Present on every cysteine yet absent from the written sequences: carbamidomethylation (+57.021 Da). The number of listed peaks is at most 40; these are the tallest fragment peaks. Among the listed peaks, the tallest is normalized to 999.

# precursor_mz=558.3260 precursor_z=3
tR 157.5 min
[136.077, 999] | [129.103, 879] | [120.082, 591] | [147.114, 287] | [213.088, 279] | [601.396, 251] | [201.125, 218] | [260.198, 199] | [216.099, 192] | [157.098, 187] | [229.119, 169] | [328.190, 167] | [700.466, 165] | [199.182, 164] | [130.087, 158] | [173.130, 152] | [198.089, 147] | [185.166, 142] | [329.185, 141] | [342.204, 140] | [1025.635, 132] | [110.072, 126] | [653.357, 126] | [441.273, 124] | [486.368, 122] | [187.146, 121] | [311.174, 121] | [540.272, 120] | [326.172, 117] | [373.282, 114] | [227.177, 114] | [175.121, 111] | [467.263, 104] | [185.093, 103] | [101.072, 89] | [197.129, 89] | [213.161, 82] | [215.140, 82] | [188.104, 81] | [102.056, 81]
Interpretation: GVNTLYPDLVDIIIK - 0.99
Calculated monoisotopic mass: 1671.9447 Da
Share of listed intensity explained: 85%
Bond coverage: 8 of 14
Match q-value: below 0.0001
From protein: M-AAA protease subunit (CAALFM_C200700WA, Q5AD10)
Protein positions: 17-31
Measured neutral mass: 1671.956 Da
Fragment annotation: 147.114 -> y1, 260.198 -> y2, 373.282 -> y3, 187.146 -> y3++, 486.368 -> y4, 601.396 -> y5, 700.466 -> y6, 1025.635 -> y9, 157.098 -> b2, 130.087 -> y1-NH3, 467.263 -> b5-H2O, 129.103 -> a2, 185.093 -> internal PD-CO, 185.166 -> internal LV-CO, 188.104 -> internal NT-CO, 197.129 -> internal TL-H2O, 198.089 -> internal NT-H2O, 199.182 -> internal II-CO, 201.125 -> internal DL-CO, 213.088 -> internal PD, 213.161 -> internal LV, 215.140 -> internal TL, 216.099 -> internal NT, 227.177 -> internal II, 229.119 -> internal DL, 311.174 -> internal NTL-H2O, 326.172 -> internal PDL, 328.190 -> internal DLV, 329.185 -> internal NTL, 342.204 -> internal DII, 441.273 -> internal LVDI, 540.272 -> internal PDLVD, 653.357 -> internal PDLVDI, 136.077 -> imm Y

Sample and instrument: The origin of the sample is Candida albicans. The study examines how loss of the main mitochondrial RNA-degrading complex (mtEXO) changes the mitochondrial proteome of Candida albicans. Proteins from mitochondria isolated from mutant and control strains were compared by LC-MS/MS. The peptides result from digestion with trypsin. Tandem mass spectra were obtained on LTQ Orbitrap Elite by means of HCD fragmentation.